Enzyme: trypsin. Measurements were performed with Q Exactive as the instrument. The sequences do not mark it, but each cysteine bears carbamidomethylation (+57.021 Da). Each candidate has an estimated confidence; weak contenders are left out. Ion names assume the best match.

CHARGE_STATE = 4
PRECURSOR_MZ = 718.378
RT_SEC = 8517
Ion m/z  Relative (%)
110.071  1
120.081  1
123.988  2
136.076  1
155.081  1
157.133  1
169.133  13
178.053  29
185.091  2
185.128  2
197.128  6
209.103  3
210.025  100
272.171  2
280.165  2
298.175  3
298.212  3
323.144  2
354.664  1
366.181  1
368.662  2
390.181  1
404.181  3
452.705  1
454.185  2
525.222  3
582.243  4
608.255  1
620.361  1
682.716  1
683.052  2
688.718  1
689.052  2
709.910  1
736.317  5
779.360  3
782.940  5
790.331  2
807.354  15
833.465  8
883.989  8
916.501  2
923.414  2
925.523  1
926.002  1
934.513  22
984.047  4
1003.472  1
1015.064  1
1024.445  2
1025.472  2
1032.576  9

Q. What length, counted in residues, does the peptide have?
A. Length: 27 residues.

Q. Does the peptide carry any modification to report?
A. None.

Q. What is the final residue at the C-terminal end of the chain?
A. Arginine (R).

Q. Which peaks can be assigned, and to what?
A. y2 +PR 272.171, y10++ 620.361, y13++ +EPV 782.940, y14++ +T 833.465, y15++ +T 883.989, y16++ +T 934.513, y17++ +V 984.047, y18++ +P 1032.576, y18+++ 688.718, b2 +AH 209.103, b3 +N 323.144, b4 +M 454.185, b5 +A 525.222, b6 +G 582.243, b8 +PG 736.317, b8++ 368.662, b9 +A 807.354, b9++ 404.181, b10++ +P 452.705, b11 +V 1003.472, y12-NH3++ 709.910, y16-NH3++ 926.002, b9-NH3 790.331, a9 779.360, int. PVT-H2O 280.165, int. PVT 298.175, imm. H 110.071, y18+++ iso1 689.052

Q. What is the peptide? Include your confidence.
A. AHNMAGPGAPVTTTEPVTVQEILQRPR (secure)

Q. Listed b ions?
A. b2, b3, b4, b5, b6, b8, b9, b10 and b11.

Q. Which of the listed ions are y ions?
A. y2, y10, y13, y14, y15, y16, y17 and y18.